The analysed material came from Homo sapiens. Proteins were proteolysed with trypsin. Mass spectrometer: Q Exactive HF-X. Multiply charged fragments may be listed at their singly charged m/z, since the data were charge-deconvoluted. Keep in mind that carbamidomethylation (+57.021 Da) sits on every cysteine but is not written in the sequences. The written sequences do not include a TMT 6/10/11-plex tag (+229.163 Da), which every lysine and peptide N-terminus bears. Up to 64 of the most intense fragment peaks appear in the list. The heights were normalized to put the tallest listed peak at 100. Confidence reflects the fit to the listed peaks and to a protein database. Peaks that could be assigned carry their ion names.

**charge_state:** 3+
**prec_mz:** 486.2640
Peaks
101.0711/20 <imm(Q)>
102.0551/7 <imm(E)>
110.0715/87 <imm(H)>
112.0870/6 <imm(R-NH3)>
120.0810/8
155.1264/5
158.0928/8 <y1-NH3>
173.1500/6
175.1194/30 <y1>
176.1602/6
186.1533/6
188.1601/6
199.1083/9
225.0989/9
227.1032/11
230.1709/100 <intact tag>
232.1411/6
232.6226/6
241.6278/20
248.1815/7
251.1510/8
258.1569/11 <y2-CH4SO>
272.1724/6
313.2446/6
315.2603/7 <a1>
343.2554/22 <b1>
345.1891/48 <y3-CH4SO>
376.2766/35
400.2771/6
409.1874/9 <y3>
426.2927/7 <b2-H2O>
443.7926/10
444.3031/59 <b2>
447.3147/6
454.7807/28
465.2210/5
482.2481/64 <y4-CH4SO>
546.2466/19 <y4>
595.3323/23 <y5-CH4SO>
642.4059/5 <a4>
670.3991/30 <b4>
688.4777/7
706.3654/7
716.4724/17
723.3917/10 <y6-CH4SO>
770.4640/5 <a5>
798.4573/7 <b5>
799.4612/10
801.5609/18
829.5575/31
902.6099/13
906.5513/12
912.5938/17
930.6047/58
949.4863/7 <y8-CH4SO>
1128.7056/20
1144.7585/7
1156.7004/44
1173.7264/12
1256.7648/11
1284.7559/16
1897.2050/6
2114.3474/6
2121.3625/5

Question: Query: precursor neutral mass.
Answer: (m/z − 1.00728) × 3 = 1455.770 Da.

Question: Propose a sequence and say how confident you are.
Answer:
1. LTPEQLHSM(ox)R (99%)

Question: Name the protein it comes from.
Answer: Cytochrome c oxidase assembly factor 3 homolog, mitochondrial (COA3, Q9Y2R0), residues 30 to 39.

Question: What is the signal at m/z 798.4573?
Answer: The annotation at m/z 798.4573 is b5, which stands for the first 5 residues (LTPEQ), charge 1+.

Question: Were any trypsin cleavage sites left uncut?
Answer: Zero missed sites.

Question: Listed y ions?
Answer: y1, y3 and y4.